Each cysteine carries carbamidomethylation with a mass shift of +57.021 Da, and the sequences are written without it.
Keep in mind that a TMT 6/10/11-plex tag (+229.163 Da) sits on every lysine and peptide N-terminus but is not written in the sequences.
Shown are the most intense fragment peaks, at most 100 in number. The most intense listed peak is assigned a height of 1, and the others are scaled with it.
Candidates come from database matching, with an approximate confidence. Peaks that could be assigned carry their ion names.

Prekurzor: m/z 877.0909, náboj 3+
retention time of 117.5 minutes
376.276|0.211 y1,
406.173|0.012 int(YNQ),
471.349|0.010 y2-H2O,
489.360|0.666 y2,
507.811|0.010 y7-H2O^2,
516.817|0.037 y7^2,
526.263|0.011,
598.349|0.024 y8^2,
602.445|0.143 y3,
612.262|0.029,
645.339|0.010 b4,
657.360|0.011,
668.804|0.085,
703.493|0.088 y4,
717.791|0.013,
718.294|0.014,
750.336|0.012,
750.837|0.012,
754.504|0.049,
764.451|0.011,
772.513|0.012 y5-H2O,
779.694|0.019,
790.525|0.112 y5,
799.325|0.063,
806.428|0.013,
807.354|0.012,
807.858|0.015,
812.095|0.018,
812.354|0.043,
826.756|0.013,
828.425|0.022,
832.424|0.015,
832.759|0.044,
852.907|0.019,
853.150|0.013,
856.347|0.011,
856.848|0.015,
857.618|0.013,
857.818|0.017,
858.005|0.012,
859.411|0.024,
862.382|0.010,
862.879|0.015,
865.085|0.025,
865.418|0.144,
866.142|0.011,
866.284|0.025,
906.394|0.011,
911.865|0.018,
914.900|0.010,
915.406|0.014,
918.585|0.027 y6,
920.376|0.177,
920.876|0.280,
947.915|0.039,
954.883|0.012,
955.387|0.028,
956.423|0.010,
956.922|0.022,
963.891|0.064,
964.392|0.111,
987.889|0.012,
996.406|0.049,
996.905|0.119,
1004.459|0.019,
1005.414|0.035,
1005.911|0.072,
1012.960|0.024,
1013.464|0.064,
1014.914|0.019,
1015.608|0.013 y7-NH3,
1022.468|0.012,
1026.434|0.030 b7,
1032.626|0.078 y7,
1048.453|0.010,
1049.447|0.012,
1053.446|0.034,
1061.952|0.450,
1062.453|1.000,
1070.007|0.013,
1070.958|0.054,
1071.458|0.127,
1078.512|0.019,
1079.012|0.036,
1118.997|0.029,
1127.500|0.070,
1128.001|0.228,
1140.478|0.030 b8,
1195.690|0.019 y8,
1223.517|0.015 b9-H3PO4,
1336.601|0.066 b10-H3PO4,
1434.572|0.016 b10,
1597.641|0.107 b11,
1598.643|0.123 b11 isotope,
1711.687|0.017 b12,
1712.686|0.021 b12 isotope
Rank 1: GEQTS[Phospho]DVNT[Phospho]LYNQSTILK - 98%
Modifications: phosphorylation on S5 and phosphorylation on T9
Calculated monoisotopic mass: 2628.2491 Da
Mass error: +0.7 ppm
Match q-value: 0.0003
Protein: Uncharacterized protein (PF3D7_1327300, A0A5K1K8E0)
Protein positions: 1654-1671
Neutral mass: 2628.251 Da
Order not fixed by the main ion series: G1-T4, S5-V7, T9-L10

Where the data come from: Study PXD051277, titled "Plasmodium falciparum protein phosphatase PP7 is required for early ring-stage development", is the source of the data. Organism of origin: Plasmodium falciparum 3D7. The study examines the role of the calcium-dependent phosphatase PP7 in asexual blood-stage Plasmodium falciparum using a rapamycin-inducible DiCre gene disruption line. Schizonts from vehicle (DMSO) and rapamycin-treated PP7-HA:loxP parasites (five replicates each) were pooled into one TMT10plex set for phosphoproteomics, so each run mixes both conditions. Sample details: strain: 3D7 DiCre PP7-HA:loxP; material: schizonts (saponin-lysed parasite pellet); medium: RPMI 1640 with Albumax II in human erythrocytes; extract: SMOAC phosphopeptide enrichment, basic reversed-phase fractionation; tmt channels: vehicle (DMSO) vs rapamycin-induced PP7 disruption, 5 each; fraction: fraction 4. Proteolysis was carried out with trypsin. Instrument: Orbitrap Eclipse, CID.